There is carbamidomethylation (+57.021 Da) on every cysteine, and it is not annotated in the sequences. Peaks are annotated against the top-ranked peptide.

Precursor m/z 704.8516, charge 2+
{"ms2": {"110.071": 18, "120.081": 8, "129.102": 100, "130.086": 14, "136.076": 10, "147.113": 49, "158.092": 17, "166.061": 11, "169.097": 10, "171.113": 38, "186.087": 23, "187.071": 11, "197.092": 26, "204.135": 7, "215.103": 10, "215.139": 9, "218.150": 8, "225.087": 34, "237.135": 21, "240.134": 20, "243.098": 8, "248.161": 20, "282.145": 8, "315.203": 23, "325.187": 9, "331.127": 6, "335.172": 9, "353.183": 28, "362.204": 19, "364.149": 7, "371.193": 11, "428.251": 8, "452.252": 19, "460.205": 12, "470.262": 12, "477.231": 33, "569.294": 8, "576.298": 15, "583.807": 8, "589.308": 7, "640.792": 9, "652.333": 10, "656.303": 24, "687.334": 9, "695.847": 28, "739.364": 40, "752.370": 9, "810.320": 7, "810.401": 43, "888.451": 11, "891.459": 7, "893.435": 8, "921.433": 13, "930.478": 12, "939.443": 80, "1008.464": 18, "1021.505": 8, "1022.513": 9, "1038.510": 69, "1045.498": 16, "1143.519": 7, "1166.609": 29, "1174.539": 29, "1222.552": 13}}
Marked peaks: 129.102 -> y1-H2O, 130.086 -> y1-NH3, 136.076 -> imm. Y, 147.113 -> y1, 215.103 -> a2, 225.087 -> b2-H2O, 243.098 -> b2, 248.161 -> y2, 331.127 -> int(DNT), 353.183 -> b3-H2O, 362.204 -> y3, 364.149 -> int(EAY), 371.193 -> b3, 428.251 -> int(KVEA), 452.252 -> b4-H2O, 460.205 -> y4-NH3, 470.262 -> b4, 477.231 -> y4, 576.298 -> y5, 583.807 -> y10 2+, 652.333 -> b6-H2O, 695.847 -> p-H2O 2+, 739.364 -> y6, 810.401 -> y7, 921.433 -> y8-H2O, 939.443 -> y8, 1038.510 -> y9, 1166.609 -> y10
Interpretation: [Acetyl]-AEKVEAYVDNTK (confidence 0.90)
Chemical formula: C61H97N15O23
Precursor mass error: +0.3 ppm
Backbone bonds with an ion: 10 of 11
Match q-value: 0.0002
Neutral mass: 1407.689 Da

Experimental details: The specimen is from Prevotella intermedia ATCC 25611 = DSM 20706. Sample conditions: strain: ATCC 25611. Digestion protease: trypsin. The mass spectrometer used for acquisition was Orbitrap Fusion Lumos.